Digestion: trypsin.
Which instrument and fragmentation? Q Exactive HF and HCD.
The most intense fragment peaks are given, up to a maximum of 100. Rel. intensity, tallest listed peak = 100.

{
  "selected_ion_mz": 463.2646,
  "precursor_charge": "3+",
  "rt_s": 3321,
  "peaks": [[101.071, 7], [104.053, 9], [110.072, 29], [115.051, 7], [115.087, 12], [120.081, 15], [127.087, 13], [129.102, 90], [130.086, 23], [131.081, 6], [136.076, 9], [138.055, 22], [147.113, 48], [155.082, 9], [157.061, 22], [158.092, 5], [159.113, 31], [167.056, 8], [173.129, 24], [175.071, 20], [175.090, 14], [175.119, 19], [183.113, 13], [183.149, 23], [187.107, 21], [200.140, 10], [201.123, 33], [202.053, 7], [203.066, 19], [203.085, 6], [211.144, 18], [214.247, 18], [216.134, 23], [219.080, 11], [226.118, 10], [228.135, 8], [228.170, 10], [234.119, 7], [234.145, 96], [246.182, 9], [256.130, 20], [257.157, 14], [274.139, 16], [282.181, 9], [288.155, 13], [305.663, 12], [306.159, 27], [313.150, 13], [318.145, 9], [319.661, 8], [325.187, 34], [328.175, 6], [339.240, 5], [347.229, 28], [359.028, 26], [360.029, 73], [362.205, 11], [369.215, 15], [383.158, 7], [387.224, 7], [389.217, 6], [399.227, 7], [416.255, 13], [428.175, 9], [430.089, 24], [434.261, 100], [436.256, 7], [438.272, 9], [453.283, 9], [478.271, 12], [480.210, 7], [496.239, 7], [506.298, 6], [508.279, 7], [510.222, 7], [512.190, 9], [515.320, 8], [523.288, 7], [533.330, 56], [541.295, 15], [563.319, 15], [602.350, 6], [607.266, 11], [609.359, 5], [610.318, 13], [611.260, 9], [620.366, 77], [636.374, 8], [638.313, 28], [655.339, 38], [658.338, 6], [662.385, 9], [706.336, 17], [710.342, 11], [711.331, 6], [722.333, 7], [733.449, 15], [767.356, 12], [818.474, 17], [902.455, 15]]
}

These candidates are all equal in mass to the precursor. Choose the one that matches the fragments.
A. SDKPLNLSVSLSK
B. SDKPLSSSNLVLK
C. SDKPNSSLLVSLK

Candidate A.

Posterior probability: 99%
Annotation:
y1-H2O: 129.102
y1-NH3: 130.086
y1: 147.113
a2: 175.071
b2: 203.066
y2-H2O: 216.134
y2: 234.145
SVS-H2O internal: 256.130
SVS internal: 274.139
SLS internal: 288.155
b3-H2O: 313.150
b6-NH3++: 319.661
PLN internal: 325.187
b6++: 328.175
KPL internal: 339.240
y3: 347.229
LSVS internal: 387.224
y4-H2O: 416.255
y4: 434.261
PLNL internal: 438.272
KPLN internal: 453.283
y5-H2O: 515.320
b5-H2O: 523.288
y5: 533.330
b5: 541.295
y6-H2O: 602.350
y6: 620.366
b6-NH3: 638.313
b6: 655.339
y7: 733.449